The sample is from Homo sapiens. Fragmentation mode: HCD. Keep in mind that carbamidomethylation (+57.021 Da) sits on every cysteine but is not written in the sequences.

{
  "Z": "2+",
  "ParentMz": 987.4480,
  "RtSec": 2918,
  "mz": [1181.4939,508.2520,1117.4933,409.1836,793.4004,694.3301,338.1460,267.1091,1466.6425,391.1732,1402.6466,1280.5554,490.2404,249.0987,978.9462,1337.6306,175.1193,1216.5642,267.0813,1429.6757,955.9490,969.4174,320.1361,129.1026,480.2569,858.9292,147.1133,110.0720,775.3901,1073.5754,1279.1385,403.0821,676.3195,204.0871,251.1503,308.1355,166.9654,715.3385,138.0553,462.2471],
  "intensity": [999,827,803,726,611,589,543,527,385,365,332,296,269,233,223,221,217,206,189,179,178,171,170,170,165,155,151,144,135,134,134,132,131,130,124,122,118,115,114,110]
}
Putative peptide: EHAAVWVPDSEATVCM[+15.9949]R (99%)
Elemental formula: C83H128N24O28S2; Monoisotopic mass: 1972.8771 Da; Precursor error: +2.2 ppm; Matched intensity: 77%; Bonds covered: 8 of 16; From protein: Pleckstrin homology domain-containing family F member 2 (PLEKHF2, Q9H8W4); Taxon: Homo sapiens; Precursor neutral mass: 1972.881 Da
What each peak is:
mz,ion
110.0720,Imm-H
175.1193,y1+
249.0987,b2-H2O+
267.1091,b2+
320.1361,b3-H2O+
338.1460,b3+
391.1732,b4-H2O+
409.1836,b4+
480.2569,a5+
490.2404,b5-H2O+
508.2520,b5+
676.3195,b6-H2O+
694.3301,b6+
775.3901,b7-H2O+
793.4004,b7+
969.4174,y8+
1117.4933,y10-CH4SO+
1181.4939,y10+
1216.5642,y11-CH4SO+
1280.5554,y11+
1402.6466,y12-CH4SO+
1466.6425,y12+